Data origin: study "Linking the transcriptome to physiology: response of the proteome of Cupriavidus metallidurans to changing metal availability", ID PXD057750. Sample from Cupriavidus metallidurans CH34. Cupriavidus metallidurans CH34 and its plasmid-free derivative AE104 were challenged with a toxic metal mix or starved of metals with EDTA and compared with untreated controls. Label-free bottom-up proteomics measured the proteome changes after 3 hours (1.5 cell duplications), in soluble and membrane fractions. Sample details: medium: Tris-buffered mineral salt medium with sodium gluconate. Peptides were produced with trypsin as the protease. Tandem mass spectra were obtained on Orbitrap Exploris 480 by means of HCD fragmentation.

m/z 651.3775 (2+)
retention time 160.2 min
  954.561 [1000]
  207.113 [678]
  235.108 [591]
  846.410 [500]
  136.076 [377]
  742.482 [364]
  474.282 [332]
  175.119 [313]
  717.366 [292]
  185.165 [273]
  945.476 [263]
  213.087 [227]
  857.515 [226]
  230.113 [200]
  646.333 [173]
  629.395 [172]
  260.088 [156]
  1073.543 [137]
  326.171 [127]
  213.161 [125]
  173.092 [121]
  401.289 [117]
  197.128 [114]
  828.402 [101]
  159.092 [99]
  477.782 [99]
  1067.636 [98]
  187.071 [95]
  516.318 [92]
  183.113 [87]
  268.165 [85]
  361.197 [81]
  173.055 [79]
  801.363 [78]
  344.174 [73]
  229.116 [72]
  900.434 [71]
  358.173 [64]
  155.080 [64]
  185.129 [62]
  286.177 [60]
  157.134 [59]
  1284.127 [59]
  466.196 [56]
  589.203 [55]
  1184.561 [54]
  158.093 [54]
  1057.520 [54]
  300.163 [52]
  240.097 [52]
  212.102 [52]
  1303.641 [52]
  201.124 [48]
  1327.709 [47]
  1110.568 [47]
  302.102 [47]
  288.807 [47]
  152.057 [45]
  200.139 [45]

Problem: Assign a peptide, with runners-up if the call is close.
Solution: AYLPDLLDLLR
Match confidence: firm
Runners-up: none close

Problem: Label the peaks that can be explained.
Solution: [(954.561, "y8"), (207.113, "a2"), (235.108, "b2"), (136.076, "Imm-Y"), (742.482, "y6"), (175.119, "y1"), (213.087, "int(PD)"), (857.515, "y7"), (629.395, "y5"), (326.171, "int(LPD)"), (401.289, "y3"), (477.782, "y8++"), (1067.636, "y9"), (516.318, "y4"), (229.116, "int(DL)"), (158.093, "y1-NH3"), (201.124, "int(DL-CO)")]

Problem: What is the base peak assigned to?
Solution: m/z 954.561, ion y8, the last 8 residues (PDLLDLLR), charge 1+.

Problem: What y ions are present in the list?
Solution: y1, y3, y4, y5, y6, y7, y8 and y9.